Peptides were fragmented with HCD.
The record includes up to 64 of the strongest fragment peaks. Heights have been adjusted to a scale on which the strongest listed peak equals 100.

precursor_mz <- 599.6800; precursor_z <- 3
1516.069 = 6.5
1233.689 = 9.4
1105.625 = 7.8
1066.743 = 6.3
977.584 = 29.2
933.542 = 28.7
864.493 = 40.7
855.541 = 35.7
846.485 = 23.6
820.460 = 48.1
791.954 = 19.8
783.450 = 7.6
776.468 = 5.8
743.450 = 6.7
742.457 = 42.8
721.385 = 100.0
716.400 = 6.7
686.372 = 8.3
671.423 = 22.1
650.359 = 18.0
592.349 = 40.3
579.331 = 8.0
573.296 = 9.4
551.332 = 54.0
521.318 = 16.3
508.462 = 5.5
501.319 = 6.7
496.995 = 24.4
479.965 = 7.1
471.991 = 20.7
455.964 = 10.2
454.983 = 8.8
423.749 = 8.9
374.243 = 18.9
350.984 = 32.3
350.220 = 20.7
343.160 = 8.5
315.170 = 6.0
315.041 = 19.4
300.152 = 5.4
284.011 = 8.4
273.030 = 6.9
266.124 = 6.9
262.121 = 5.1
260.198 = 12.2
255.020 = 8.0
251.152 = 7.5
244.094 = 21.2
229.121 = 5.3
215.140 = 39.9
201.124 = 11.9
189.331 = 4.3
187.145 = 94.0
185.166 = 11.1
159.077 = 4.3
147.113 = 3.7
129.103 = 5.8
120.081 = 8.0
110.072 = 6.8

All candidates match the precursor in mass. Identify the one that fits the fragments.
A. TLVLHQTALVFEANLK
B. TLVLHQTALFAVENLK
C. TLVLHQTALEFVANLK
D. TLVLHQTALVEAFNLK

Which one? D, TLVLHQTALVEAFNLK. Matching b and y ions: 12 for A, 11 for B, 11 for C and 14 for D.

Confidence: 99%
Marked peaks:
mz,ion
147.113,y1+ +K
260.198,y2+ +L
374.243,y3+ +N
521.318,y4+ +F
592.349,y5+ +A
721.385,y6+ +E
820.460,y7+ +V
933.542,y8+ +L
1105.625,y10+ +TA
1233.689,y11+ +Q
791.954,y14++ +VLH
215.140,b2+ +TL
864.493,b8+
977.584,b9+ +L
129.103,y1-H2O+
783.450,y14-NH3++
846.485,b8-H2O+
423.749,b8-H2O++
187.145,a2+
201.124,int(VE-CO)
229.121,int(VE)
251.152,int(LH)
262.121,int(FN)
266.124,int(HQ)
350.220,int(VLH)
110.072,Imm-H
120.081,Imm-F